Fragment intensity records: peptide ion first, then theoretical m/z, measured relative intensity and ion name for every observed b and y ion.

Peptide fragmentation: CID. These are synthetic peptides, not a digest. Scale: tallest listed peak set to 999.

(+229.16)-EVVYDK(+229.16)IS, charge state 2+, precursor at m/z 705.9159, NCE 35
359.2128	260	b1
458.2812	260	b2
557.3496	290	b3
576.3918	909	y3
596.8525	769	b6++
653.3946	999	b7++
691.4188	180	y4
720.4130	70	b4
835.4399	949	b5
854.4821	290	y5
953.5505	320	y6
1052.6189	230	y7

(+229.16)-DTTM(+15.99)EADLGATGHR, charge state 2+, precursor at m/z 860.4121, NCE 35
345.1971	90	b1
369.1993	20	y3
446.2448	30	b2
470.2470	20	y4
541.2841	20	y5
547.2925	60	b3
598.3056	80	y6
688.3171	30	y13++
694.3279	50	b4
711.3896	999	y7
773.3563	30	b13++
823.3705	80	b5
826.4166	50	y8
894.4076	30	b6
897.4537	140	y9
1009.4346	480	b7
1026.4963	60	y10
1122.5187	50	b8
1173.5317	20	y11
1250.5771	10	b10
1274.5793	30	y12
1351.6249	10	b11
1375.6271	50	y13
1408.6464	10	b12
1545.7052	60	b13

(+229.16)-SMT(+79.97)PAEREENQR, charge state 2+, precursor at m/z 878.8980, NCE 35
417.2205	50	y3
448.2427	30	b2
480.7283	20	y7++
541.7488	10	b7++
546.2631	50	y4
564.7733	40	y9++
606.2701	40	b8++
629.2567	20	b3
675.3057	70	y5
720.8005	20	y11++
791.8422	20	b11++
797.3466	80	b5
831.4067	999	y6
926.3892	60	b6
960.4493	40	y7
1082.4904	10	b7
1128.5392	470	y9
1211.5330	50	b8
1309.5532	20	y10
1340.5754	50	b9
1582.6770	20	b11

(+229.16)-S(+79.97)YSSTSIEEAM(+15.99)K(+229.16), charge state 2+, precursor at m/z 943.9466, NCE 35
376.2757	999	y1
397.1686	340	b1
483.2624	50	y6++
523.3112	220	y2
526.7784	20	y7++
560.2319	100	b2
577.3022	50	y8++
594.3483	599	y3
647.2639	190	b3
664.3343	90	y10++
723.3909	529	y4
734.2960	70	b4
745.8659	50	y11++
835.3436	100	b5
852.4334	939	y5
922.3757	240	b6
965.5175	300	y6
1035.4597	60	b7
1052.5496	589	y7
1153.5972	460	y8
1164.5023	460	b8
1240.6293	579	y9
1293.5449	430	b9
1327.6613	400	y10
1364.5820	220	b10
1490.7246	579	y11
1511.6174	130	b11

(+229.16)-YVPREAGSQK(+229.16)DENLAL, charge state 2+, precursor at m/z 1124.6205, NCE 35
393.2336	40	b1
492.3019	70	b2
745.4558	20	b4
752.3962	10	y12++
787.9564	60	b10++
830.4468	60	y13++
845.4698	999	b11++
874.4984	40	b5
878.9732	60	y14++
909.9911	110	b12++
928.5074	30	y15++
945.5355	50	b6
967.0126	390	b13++
1002.5570	20	b7
1023.5546	270	b14++
1031.5934	30	y7
1059.0732	260	b15++
1089.5890	20	b8
1159.6520	10	y8
1217.6476	30	b9
1303.7056	20	y10
1374.7427	30	y11
1503.7853	10	y12
1756.9391	60	y14
1856.0074	10	y15

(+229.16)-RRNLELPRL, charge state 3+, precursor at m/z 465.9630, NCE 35
271.6898	250	b2++
328.7113	250	b3++
385.2558	250	y3
427.7584	500	y7++
449.7747	999	b5++
498.3398	500	y4
506.3167	749	b6++
554.8431	500	b7++
740.4665	250	y6

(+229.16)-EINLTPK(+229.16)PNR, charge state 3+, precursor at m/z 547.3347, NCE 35
175.1190	77	y1
359.2128	230	b1
372.2399	15	y4++
386.2146	307	y3
420.7663	353	y5++
471.2901	169	y6++
472.2969	138	b2
527.8322	138	y7++
584.8536	169	y8++
586.3398	476	b3
627.8947	676	b7++
641.3956	507	y9++
699.4238	415	b4
733.4426	522	b9++
743.4725	999	y4
800.4716	200	b5
840.5253	400	y5
897.5243	31	b6
941.5730	61	y6